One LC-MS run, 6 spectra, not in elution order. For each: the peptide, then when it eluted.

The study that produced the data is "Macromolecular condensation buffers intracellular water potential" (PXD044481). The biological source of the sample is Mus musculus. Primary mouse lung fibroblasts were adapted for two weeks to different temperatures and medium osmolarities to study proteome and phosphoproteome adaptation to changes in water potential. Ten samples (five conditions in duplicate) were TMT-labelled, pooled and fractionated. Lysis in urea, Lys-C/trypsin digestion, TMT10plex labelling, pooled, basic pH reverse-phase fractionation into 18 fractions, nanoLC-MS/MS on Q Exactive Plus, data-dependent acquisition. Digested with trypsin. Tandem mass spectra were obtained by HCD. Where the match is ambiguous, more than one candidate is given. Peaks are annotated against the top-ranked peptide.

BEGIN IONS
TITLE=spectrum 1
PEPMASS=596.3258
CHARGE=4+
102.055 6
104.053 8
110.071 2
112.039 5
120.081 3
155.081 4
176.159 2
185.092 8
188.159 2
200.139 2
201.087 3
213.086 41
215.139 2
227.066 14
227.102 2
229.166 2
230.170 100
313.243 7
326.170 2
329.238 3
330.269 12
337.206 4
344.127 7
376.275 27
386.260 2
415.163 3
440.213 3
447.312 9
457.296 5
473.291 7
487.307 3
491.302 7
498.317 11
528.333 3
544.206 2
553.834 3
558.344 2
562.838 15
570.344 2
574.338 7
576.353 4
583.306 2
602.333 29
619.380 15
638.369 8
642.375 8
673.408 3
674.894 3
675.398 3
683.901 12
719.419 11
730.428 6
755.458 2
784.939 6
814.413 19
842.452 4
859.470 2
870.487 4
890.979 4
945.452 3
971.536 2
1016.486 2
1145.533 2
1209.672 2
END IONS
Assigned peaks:
- 376.275: y1 +K[TMT6plex]
- 447.312: y2 +A
- 576.353: y3 +E
- 673.408: y4 +P
- 337.206: y4 2+
- 730.428: y5 +G
- 859.470: y6 +E
- 814.413: y13 2+
- 329.238: b1 +[TMT6plex]-V
- 457.296: b2 +Q
- 528.333: b3 +A
- 642.375: b4 +N
- 755.458: b5 +L
- 870.487: b6 +D
- 971.536: b7 +T
- 558.344: y3-H2O
- 842.452: y6-NH3
- 326.170: int. PDI
- 440.213: int. PDIN
- 102.055: immonium E
- 230.170: intact tag
Putative IDs:
- [TMT6plex]-VQANLDTPDINIEGPEAK[TMT6plex] (prob. 99%)
tR = 113.6 min

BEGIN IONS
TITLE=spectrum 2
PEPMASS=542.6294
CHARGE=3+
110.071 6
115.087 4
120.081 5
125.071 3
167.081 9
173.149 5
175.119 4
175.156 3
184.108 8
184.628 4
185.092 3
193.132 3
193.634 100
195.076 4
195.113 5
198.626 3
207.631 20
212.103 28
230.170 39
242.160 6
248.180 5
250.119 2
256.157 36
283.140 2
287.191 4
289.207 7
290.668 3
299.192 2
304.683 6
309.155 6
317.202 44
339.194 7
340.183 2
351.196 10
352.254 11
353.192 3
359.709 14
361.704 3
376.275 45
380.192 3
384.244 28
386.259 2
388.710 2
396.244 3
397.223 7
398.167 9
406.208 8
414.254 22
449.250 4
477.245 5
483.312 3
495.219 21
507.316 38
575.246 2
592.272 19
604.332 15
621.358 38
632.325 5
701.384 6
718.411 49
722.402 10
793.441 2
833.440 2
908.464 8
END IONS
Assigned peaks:
- 376.275: y1 +K[TMT6plex]
- 507.316: y2 +M
- 621.358: y3 +N
- 718.411: y4 +P
- 359.709: y4 2+
- 833.440: y5 +D
- 317.202: b1 +[TMT6plex]-S
- 414.254: b2 +P
- 722.402: b5 +PPN
- 793.441: b6 +A
- 908.464: b7 +D
- 604.332: y3-NH3
- 701.384: y4-NH3
- 351.196: y4-NH3 2+
- 396.244: b2-H2O
- 289.207: a1
- 386.259: a2
- 483.312: a3
- 184.108: int. PN-CO
- 195.113: int. PP
- 212.103: int. PN
- 283.140: int. PNA
- 309.155: int. PPN
- 380.192: int. PPNA
- 398.167: int. PNAD
- 406.208: int. PPPN
- 477.245: int. PPPNA
- 495.219: int. PPNAD
- 592.272: int. PPPNAD
- 230.170: intact tag
Putative IDs:
- [TMT6plex]-SPPPNADPNMK[TMT6plex] (prob. 99%)
tR = 58.3 min

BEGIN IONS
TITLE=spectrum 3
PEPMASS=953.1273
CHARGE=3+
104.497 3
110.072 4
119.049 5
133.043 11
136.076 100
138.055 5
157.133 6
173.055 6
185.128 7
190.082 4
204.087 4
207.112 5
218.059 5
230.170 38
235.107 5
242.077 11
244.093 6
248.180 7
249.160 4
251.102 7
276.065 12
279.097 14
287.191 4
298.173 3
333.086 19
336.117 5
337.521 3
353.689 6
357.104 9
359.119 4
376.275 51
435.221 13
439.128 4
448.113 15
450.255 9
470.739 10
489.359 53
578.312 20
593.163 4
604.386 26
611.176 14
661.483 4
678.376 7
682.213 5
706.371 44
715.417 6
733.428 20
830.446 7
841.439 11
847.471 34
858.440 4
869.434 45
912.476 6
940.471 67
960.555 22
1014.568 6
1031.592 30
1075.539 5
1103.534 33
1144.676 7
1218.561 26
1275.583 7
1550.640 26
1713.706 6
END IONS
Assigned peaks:
- 376.275: y1 +K[TMT6plex]
- 489.359: y2 +L
- 604.386: y3 +D
- 733.428: y4 +E
- 847.471: y5 +N
- 960.555: y6 +L
- 1031.592: y7 +A
- 1144.676: y8 +I
- 287.191: b1 +[TMT6plex]-G
- 450.255: b2 +Y
- 578.312: b3 +Q
- 706.371: b4 +Q
- 869.434: b5 +Y
- 940.471: b6 +A
- 1103.534: b7 +Y
- 1218.561: b8 +D
- 1275.583: b9 +G
- 1550.640: b11 +C[Carbamidomethyl]D
- 1713.706: b12 +Y
- 715.417: y4-H2O
- 830.446: y5-NH3
- 1014.568: y7-NH3
- 678.376: a4
- 841.439: a5
- 912.476: a6
- 1075.539: a7
- 157.133: int. IA-CO
- 173.055: int. DG
- 185.128: int. IA
- 207.112: int. YA-CO
- 218.059: int. GC[Carbamidomethyl]
- 235.107: int. YA
- 244.093: int. NE
- 251.102: int. YD-CO
- 276.065: int. C[Carbamidomethyl]D
- 279.097: int. YD
- 333.086: int. DGC[Carbamidomethyl]
- 336.117: int. YDG
- 359.119: int. NED
- 439.128: int. C[Carbamidomethyl]DY
- 448.113: int. DGC[Carbamidomethyl]D
- 133.043: immonium C(cam)
- 136.076: immonium Y
- 230.170: intact tag
Putative IDs:
- [TMT6plex]-GYQQYAYDGC[Carbamidomethyl]DYIALNEDLK[TMT6plex] (prob. 99%)
tR = 129.8 min

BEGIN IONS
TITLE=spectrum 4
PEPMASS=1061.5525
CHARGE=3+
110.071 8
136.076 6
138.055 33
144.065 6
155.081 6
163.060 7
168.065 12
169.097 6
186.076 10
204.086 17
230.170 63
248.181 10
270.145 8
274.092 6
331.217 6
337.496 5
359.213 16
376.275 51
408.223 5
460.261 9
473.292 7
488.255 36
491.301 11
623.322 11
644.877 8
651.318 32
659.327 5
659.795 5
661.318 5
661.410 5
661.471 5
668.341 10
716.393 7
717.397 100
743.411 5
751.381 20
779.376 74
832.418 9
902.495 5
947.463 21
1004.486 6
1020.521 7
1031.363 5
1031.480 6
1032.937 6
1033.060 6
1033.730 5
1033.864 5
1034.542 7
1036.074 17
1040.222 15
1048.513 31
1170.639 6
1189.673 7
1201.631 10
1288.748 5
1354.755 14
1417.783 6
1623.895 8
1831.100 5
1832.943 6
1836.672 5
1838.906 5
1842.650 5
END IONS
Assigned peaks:
- 376.275: y1 +K[TMT6plex]
- 491.301: y2 +D
- 717.397: y4 +PE
- 832.418: y5 +D
- 1189.673: y6 +K[TMT6plex]
- 1288.748: y7 +V
- 644.877: y7 2+
- 1417.783: y8 +E
- 359.213: b1 +[TMT6plex]-E
- 488.255: b2 +E
- 651.318: b3 +Y
- 779.376: b4 +Q
- 947.463: b6 +PA
- 1048.513: b7 +T
- 473.292: y2-H2O
- 1031.480: b7-NH3
- 331.217: a1
- 460.261: a2
- 623.322: a3
- 751.381: a4
- 1020.521: a7
- 1040.222: prec-CH4SO 3+
- 155.081: int. PG
- 169.097: int. PA
- 270.145: int. PAT
- 136.076: immonium Y
- 230.170: intact tag
Putative IDs:
- [TMT6plex]-EEYQPATPGLGM[Oxidation]FVEVK[TMT6plex]DPEDK[TMT6plex] (prob. 98%)
tR = 125.2 min

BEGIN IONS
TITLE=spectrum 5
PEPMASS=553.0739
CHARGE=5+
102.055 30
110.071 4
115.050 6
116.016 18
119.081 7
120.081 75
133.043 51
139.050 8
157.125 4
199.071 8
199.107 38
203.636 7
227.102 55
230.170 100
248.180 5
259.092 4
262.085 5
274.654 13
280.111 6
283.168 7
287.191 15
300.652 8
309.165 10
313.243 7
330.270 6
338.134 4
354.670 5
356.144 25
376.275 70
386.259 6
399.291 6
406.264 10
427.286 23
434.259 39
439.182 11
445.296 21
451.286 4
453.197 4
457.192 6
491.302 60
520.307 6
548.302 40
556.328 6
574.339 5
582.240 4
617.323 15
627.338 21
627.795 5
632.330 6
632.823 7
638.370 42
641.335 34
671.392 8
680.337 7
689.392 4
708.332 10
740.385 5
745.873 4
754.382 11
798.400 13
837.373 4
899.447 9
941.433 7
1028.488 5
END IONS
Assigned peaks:
- 376.275: y1 +K[TMT6plex]
- 491.302: y2 +D
- 638.370: y3 +F
- 798.400: y4 +C[Carbamidomethyl]
- 899.447: y5 +T
- 1028.488: y6 +E
- 627.795: y8 2+ +PE
- 287.191: b1 +[TMT6plex]-G
- 434.259: b2 +F
- 548.302: b3 +N
- 708.332: b4 +C[Carbamidomethyl]
- 837.373: b5 +E
- 641.335: b7 2+ +SK[TMT6plex]
- 754.382: b9 2+ +PE
- 632.330: b7-H2O 2+
- 632.823: b7-NH3 2+
- 745.873: b9-NH3 2+
- 406.264: a2
- 520.307: a3
- 680.337: a4
- 199.107: int. PE-CO
- 227.102: int. PE
- 259.092: int. EE
- 262.085: int. TC[Carbamidomethyl]
- 338.134: int. EPE-H2O
- 356.144: int. EPE
- 427.286: int. SK[TMT6plex]-H2O
- 445.296: int. SK[TMT6plex]
- 453.197: int. PEPE
- 457.192: int. PEET
- 556.328: int. ESK[TMT6plex]-H2O
- 574.339: int. ESK[TMT6plex]
- 582.240: int. PEPEE
- 671.392: int. ESK[TMT6plex]P
- 102.055: immonium E
- 120.081: immonium F
- 133.043: immonium C(cam)
- 230.170: intact tag
Putative IDs:
- [TMT6plex]-GFNC[Carbamidomethyl]ESK[TMT6plex]PEPEETC[Carbamidomethyl]FDK[TMT6plex] (prob. 99%)
tR = 92.3 min

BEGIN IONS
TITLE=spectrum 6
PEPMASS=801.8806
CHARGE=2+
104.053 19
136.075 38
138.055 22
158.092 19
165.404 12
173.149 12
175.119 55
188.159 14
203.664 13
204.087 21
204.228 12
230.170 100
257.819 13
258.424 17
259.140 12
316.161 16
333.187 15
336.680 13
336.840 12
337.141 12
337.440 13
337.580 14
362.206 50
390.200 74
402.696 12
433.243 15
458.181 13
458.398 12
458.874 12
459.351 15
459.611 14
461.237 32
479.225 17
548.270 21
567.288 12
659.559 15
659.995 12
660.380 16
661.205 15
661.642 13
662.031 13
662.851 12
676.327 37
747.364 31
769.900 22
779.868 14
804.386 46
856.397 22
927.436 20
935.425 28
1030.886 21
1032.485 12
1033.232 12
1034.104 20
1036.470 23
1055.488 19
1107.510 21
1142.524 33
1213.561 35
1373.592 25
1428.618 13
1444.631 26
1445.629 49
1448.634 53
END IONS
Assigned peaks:
- 175.119: y1 +R
- 333.187: y3 +GT
- 567.288: y5 +AY
- 856.397: y8 +GMT
- 927.436: y9 +A
- 1055.488: y10 +Q
- 1142.524: y11 +S
- 1213.561: y12 +A
- 390.200: b1 +[TMT6plex]-C[Carbamidomethyl]
- 461.237: b2 +A
- 548.270: b3 +S
- 676.327: b4 +Q
- 747.364: b5 +A
- 804.386: b6 +G
- 935.425: b7 +M
- 1036.470: b8 +T
- 1107.510: b9 +A
- 158.092: y1-NH3
- 259.140: y2-NH3
- 316.161: y3-NH3
- 479.225: y4-NH3
- 362.206: a1
- 433.243: a2
- 104.053: immonium M
- 136.075: immonium Y
- 230.170: intact tag
Putative IDs:
- [TMT6plex]-C[Carbamidomethyl]ASQAGMTAYGTR (prob. 99%)
tR = 51.5 min